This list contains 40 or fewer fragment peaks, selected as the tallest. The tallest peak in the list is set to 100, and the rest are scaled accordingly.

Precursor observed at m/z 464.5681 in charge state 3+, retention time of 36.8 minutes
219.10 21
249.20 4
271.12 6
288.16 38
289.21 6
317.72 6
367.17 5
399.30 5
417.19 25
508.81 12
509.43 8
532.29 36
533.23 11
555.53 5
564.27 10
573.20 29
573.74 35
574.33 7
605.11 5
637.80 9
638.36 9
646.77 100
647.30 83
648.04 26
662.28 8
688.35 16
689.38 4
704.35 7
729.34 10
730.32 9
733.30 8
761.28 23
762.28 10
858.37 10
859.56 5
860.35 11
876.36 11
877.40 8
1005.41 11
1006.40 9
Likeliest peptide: VFERGDGVDELR (0.99)
Theoretical neutral mass: 1390.6841 Da | Precursor mass error: -1.2 ppm | Cleavages seen: 7 of 11 | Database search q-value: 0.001 | Protein's organism: Arabidopsis thaliana | Neutral mass: 1390.682 Da | Residues whose order the peaks leave open: R4-D6, V8-D9, L11-R12
Ions assigned:
ion	m/z
y2+	288.16
y3+	417.19
y6+	688.35
y9++	508.81
y10++	573.74
y11++	646.77
b6+	704.35
b7+	761.28
y2-NH3+	271.12
y3-H2O+	399.30
y10-H2O++	564.27
y11-H2O++	637.80
a2+	219.10
b4+ or y4+	532.29
y8+ or b8+	860.35
y6+ iso1	689.38
b7+ iso1	762.28

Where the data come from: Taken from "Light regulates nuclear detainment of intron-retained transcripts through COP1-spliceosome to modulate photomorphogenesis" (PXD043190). The sample derives from Arabidopsis thaliana. The sample: genotype: DCS5 overexpression (YFP tag); treatment: immunoprecipitation bait DCS5 (YFP tag). Enzyme used for proteolysis: trypsin. Acquired on Orbitrap Fusion with HCD. Fragment masses are of low resolution, good to about 0.5 m/z.